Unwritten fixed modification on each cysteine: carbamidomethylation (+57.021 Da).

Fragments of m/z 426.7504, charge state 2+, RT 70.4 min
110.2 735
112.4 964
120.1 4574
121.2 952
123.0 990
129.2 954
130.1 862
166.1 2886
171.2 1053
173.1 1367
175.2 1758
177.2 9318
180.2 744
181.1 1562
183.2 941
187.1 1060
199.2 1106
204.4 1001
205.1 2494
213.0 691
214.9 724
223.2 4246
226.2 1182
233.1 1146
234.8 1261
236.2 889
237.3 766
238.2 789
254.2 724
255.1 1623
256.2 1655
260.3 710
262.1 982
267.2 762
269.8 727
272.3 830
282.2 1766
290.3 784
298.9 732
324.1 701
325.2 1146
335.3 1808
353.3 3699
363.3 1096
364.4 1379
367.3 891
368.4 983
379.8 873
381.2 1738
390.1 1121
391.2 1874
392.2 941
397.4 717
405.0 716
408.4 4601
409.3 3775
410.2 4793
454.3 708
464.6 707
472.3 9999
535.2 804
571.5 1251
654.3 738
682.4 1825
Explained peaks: 171.2 (b2) | 175.2 (y1) | 256.2 (a3) | 325.2 (y3-H2O) | 363.3 (b4-H2O) | 381.2 (b4) | 454.3 (y4-H2O) | 472.3 (y4) | 682.4 (y6)
Best candidate: VALPEPAR - moderate, 75% / something unlisted - very low, 25%

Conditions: Proteolytic enzyme: trypsin. Fragmentation used: HCD. Fragment tolerance: 0.5 m/z.